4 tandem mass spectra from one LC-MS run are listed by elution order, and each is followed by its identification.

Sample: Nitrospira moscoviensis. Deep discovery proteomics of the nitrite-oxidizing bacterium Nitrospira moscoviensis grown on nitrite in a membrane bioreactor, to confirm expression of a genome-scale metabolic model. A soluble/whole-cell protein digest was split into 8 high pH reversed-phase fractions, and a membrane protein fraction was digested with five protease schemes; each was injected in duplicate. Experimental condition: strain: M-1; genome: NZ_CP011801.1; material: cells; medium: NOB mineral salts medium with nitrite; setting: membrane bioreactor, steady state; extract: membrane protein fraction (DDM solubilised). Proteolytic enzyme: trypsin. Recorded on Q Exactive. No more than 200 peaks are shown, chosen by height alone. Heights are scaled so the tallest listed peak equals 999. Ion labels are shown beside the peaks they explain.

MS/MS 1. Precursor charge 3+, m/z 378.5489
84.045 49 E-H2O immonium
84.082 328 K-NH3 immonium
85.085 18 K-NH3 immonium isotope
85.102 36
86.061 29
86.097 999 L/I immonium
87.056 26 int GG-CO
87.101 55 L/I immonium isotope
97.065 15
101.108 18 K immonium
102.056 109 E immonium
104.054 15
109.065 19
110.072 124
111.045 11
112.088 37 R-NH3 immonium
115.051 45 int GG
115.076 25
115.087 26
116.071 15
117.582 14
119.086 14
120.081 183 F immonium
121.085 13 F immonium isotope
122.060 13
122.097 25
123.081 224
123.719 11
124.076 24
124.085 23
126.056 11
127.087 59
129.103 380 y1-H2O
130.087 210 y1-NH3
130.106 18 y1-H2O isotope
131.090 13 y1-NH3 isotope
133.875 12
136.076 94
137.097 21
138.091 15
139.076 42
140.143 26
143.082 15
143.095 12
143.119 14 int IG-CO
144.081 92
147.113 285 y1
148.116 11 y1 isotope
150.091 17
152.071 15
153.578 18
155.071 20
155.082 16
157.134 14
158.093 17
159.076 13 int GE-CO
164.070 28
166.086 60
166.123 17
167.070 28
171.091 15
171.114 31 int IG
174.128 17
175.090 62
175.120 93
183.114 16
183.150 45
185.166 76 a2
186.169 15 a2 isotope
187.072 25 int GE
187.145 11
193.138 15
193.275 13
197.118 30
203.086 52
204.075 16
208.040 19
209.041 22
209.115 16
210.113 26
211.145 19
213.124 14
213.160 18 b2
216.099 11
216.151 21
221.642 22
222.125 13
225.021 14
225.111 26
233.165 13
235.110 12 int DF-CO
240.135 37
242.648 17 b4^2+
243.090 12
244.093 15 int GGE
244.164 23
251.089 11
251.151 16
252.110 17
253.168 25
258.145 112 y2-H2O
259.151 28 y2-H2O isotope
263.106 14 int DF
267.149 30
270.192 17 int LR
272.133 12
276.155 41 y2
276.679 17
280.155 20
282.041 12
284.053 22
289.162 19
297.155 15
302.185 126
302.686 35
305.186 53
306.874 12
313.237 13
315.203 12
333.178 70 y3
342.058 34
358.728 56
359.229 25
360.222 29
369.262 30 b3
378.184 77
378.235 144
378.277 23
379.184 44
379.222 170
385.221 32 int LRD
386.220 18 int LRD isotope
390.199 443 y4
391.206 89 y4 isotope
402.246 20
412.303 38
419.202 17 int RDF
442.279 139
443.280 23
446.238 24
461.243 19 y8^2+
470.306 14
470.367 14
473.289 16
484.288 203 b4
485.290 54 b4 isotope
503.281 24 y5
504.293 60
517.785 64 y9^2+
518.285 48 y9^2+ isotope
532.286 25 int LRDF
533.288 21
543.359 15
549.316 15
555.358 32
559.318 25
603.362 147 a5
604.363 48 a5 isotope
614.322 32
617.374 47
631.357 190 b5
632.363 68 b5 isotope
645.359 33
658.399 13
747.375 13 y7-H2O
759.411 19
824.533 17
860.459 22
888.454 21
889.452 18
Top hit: VLRDFIGGEK [99%]
Elemental formula: C51H84N14O15 | Order not shown by the fragments: none

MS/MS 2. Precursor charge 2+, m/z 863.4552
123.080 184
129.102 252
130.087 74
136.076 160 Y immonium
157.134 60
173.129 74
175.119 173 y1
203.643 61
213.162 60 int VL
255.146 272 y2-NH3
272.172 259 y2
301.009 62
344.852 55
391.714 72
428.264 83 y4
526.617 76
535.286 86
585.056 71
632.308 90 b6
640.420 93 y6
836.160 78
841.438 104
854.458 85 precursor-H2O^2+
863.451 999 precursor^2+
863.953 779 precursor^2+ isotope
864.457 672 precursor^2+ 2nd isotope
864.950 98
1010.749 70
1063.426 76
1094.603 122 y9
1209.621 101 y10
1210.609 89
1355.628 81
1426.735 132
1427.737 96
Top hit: ATTSRDYYQVLGVPR [90%]
Elemental formula: C76H120N22O24 | Order not shown by the fragments: A1-R5, Y7-Q9, V10-L11, G12-V13

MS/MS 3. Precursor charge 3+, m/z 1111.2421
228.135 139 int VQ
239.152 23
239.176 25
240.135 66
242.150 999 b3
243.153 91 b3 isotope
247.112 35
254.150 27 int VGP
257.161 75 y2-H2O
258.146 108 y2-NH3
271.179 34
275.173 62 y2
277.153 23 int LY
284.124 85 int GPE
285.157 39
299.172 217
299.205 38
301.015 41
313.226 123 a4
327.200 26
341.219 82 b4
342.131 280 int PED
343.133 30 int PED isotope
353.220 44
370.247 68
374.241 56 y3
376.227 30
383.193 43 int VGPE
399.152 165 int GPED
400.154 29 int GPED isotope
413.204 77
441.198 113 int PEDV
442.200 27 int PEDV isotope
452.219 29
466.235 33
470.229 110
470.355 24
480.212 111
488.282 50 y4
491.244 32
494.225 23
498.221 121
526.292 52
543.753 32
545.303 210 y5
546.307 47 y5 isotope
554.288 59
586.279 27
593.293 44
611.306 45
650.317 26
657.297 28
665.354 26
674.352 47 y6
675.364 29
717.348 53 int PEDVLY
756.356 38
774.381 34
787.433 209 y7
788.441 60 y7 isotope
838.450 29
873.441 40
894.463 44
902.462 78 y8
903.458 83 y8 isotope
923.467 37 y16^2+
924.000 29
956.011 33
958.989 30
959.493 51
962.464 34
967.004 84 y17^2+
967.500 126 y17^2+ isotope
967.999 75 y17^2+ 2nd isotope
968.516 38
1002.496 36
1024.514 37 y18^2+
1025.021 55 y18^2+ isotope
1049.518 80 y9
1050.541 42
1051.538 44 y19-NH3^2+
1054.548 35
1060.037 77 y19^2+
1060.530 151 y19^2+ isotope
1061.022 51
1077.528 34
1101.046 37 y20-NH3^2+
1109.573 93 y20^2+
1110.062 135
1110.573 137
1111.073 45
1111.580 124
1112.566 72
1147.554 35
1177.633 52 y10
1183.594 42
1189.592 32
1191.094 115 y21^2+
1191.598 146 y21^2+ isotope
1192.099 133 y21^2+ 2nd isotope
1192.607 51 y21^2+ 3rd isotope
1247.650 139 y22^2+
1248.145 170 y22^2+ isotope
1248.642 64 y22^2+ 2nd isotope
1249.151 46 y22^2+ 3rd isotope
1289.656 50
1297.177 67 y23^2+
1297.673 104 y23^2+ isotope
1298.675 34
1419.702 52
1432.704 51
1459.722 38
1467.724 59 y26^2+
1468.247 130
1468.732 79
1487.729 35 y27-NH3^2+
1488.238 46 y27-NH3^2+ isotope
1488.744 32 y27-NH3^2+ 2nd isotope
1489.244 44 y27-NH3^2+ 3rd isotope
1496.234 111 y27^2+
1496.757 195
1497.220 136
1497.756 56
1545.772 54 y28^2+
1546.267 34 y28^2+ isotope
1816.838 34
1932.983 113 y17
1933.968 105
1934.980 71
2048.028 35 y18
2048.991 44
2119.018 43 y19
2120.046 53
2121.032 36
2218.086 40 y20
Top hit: GLAVGPEDVLYVADSGNNRVQKFDLEGNVQK [99%]
Elemental formula: C145H231N41O49 | Order not shown by the fragments: G1-A3, P6-D8, G16-Q21, Q30-K31

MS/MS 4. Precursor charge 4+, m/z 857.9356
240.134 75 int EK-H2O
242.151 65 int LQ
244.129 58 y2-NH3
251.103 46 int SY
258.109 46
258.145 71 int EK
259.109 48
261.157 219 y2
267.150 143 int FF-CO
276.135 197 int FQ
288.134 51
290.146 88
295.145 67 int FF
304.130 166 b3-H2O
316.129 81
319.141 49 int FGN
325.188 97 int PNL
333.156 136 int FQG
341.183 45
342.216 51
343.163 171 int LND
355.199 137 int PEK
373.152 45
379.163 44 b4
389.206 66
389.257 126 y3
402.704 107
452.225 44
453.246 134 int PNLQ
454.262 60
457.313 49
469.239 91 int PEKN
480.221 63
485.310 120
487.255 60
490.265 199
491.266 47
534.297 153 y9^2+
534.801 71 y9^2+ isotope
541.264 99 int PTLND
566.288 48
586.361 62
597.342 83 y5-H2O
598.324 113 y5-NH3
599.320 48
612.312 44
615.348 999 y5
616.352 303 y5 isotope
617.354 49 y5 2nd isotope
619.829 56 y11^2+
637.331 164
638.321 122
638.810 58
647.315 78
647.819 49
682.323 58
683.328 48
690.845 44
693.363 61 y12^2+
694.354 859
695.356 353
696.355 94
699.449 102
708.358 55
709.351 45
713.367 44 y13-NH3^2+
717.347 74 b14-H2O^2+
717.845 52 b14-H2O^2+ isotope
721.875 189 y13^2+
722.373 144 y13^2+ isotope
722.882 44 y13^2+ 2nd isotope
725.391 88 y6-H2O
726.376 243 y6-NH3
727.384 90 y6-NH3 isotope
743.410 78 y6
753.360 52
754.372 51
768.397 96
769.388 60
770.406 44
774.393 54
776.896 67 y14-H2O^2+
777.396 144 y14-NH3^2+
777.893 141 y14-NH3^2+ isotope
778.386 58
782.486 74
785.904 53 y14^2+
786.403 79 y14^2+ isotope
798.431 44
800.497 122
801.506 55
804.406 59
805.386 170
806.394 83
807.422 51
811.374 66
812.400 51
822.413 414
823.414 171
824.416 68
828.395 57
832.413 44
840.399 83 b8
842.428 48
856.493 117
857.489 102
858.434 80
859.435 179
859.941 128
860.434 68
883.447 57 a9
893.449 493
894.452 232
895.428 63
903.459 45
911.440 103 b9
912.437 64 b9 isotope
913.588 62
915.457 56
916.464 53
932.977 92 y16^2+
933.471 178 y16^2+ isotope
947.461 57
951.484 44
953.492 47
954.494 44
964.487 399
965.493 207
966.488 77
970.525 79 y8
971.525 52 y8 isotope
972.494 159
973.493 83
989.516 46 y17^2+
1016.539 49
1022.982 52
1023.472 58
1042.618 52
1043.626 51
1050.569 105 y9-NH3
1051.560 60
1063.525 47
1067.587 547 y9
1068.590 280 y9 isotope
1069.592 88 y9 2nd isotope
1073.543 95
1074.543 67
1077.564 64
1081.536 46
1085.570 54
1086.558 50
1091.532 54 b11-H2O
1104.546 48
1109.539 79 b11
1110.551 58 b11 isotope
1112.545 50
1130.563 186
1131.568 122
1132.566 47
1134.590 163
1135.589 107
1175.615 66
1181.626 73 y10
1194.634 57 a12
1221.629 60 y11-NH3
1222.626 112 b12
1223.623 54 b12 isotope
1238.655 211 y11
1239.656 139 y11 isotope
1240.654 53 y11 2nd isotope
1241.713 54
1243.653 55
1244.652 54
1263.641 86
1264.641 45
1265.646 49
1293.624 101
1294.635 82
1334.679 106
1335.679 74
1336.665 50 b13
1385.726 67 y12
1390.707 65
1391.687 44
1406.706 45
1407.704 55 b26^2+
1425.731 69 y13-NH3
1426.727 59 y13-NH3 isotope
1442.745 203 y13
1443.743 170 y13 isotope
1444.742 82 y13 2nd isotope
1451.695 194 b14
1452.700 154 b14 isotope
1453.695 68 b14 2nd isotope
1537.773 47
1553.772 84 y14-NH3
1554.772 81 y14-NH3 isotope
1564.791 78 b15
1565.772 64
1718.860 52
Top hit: ASYGTGFRAPTLNDLFFQGFGNPNLQPEKNK [99%]
Elemental formula: C156H230N42O46 | Order not shown by the fragments: A1-G4, T5-R8, P10-T11, N24-L25, P27-E28, N30-K31